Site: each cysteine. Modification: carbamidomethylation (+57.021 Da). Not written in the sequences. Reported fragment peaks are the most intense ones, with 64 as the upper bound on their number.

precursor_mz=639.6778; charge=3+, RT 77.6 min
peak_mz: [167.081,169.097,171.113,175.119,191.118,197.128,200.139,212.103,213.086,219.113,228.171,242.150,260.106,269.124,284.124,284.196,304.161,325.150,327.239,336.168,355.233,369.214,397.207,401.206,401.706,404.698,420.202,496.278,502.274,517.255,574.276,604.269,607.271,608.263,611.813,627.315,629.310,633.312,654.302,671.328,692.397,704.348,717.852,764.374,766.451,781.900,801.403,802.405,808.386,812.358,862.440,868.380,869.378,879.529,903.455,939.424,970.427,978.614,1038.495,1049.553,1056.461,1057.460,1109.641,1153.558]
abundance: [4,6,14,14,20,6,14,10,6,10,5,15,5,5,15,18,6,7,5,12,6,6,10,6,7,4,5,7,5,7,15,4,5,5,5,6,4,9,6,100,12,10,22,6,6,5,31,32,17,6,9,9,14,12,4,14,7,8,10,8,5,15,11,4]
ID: LGLAKPDAIVMHPGPMNR
Est. probability: 99%
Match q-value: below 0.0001 | Organism: Ruegeria pomeroyi | Neutral mass: 1916.012 Da | Order not fixed by the main ion series: L1-G2, P6-D7, M16-N17
Peak annotations:
171.113,b_2
175.119,y_1
200.139,int AK
213.086,int PD
242.150,int GLA
284.124,int PDA
284.196,b_3
327.239,a_4
336.168,y_6^2+
355.233,b_4
397.207,int PDAI
404.698,y_7^2+
420.202,y_3
496.278,int PDAIV
517.255,y_4
574.276,y_5
611.813,y_11^2+
627.315,int PDAIVM
654.302,y_6-17
671.328,y_6
717.852,y_13^2+
766.451,b_8
781.900,y_14^2+
808.386,y_7
879.529,b_9
939.424,y_8
1038.495,y_9
1109.641,b_11

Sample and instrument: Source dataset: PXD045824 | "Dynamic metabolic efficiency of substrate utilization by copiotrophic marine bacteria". Organisms in this study: Alteromonas macleodii and Ruegeria pomeroyi DSS-3. Sample conditions: strain: DSS-3; material: cells; medium: acetate. Proteins were subjected to digestion with trypsin. Data acquired on Orbitrap Fusion.